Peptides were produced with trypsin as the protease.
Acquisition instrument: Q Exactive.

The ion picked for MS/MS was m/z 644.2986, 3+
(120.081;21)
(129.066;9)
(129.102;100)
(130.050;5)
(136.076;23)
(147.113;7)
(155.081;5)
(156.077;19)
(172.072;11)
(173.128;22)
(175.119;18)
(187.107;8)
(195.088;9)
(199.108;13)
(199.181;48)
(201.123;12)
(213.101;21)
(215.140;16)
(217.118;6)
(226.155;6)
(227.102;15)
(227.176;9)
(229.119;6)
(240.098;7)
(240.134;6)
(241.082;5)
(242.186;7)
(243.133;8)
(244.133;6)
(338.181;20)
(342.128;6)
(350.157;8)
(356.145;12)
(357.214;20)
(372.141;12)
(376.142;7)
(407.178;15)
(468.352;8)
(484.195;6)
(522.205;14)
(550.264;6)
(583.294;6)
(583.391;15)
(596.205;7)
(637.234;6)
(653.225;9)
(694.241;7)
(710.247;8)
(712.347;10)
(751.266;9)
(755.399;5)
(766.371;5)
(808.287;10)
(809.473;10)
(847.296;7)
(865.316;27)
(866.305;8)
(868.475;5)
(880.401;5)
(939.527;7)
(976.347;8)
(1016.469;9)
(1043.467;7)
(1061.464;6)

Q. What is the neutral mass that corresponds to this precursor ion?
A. 1929.874 Da, which is the difference m/z − 1.00728 multiplied by 3.

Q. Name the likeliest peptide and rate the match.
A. LIKLDPEEQGGGGDDGHGH - 99%

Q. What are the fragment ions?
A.
156.077 y1
172.072 internal GGG
195.088 y2-H2O
199.181 a2
213.101 y2
227.176 b2
342.128 internal DPE
350.157 y3
356.145 internal PEE
357.214 internal KLD
376.142 y8++
407.178 y4
468.352 b4
522.205 y5
583.391 b5
637.234 y6
694.241 y7
751.266 y8
808.287 y9
809.473 b7
847.296 y10-H2O
865.316 y10
976.347 y11-NH3

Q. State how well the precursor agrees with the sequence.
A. -4.0 ppm, based on a calculated m/z of 644.3012.